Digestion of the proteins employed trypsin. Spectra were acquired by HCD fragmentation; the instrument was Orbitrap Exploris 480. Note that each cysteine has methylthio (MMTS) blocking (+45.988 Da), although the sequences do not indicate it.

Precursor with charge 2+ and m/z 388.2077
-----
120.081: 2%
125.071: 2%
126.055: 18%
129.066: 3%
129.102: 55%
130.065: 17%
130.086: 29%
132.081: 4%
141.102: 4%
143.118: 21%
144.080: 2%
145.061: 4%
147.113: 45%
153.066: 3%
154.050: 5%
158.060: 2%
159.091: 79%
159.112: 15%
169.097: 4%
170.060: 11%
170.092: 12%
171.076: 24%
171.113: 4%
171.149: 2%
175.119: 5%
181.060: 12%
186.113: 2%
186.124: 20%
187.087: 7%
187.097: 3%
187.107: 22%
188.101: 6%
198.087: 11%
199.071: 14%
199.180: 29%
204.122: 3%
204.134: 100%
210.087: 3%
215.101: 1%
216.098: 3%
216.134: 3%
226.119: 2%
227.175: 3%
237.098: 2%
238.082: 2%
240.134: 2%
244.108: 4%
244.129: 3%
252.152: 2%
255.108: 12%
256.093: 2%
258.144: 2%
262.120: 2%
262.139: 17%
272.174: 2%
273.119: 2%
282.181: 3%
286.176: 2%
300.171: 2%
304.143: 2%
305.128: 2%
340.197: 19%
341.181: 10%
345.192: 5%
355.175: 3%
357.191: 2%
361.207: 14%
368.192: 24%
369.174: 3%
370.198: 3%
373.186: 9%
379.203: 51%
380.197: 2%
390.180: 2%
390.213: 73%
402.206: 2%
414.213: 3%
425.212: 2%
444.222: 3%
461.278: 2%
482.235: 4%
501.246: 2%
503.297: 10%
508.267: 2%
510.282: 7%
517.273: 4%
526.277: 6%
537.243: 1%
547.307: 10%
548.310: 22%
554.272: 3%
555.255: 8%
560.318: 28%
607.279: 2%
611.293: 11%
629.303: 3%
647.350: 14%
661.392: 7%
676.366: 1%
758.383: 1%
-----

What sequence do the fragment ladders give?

With a charge of 2+, the precursor at m/z 388.2077 amounts to 774.401 Da as a neutral molecule.

The y ions, taken from the C-terminus, build up from water plus a proton (19.018):
y1 147.113: +128.095 = K
y2 204.134: +57.021 = G
y3 390.213: +186.079 = W
y4 503.297: +113.084 = L/I
y5 560.318: +57.021 = G
y6 647.350: +87.032 = S
Intact peptide (MH+) less the final y ion: 128.06 = Q

Reading the b ions from the N-terminus, with a proton (1.007) as the start:
b2 216.098: +215.091 = tentatively N + T, or Q + S, order unknown
b3 273.119: +57.021 = G
b ion 629.303: +356.184 = a gap (residues unknown)
End of the b ladder to MH+ - H2O: 128.09 = K

For the matched peptide, QSGLWGK, the calculated mass is 774.402 Da. Caveat: nothing in these steps tells L from I.

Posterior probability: 99%
Assigned peaks: {"y2": 204.134, "imm. W": 159.091, "y3": 390.213, "y1-H2O": 129.102, "parent-H2O^2+": 379.203, "y1": 147.113, "y1-NH3": 130.086, "y5": 560.318, "b4-H2O": 368.192, "y2-NH3": 187.107, "int GL-CO": 143.118, "y2-H2O": 186.124, "y6": 647.350, "b2-NH3": 199.071, "b3-H2O": 255.108, "b6-H2O": 611.293, "b2-H2O": 198.087, "y4": 503.297, "y3-NH3": 373.186, "b5-NH3": 555.255, "a2": 188.101, "int WG": 244.108, "int GL": 171.113, "int SG": 145.061, "b6": 629.303, "int SGLW": 444.222, "b2": 216.098, "int GLWG": 414.213, "b5-H2O": 554.272, "b4-NH3": 369.174, "int GLW": 357.191, "b3-NH3": 256.093, "int SGL-H2O": 240.134, "y4^2+": 252.152, "int LW": 300.171, "b3": 273.119, "int SGL": 258.144, "int LW-CO": 272.174}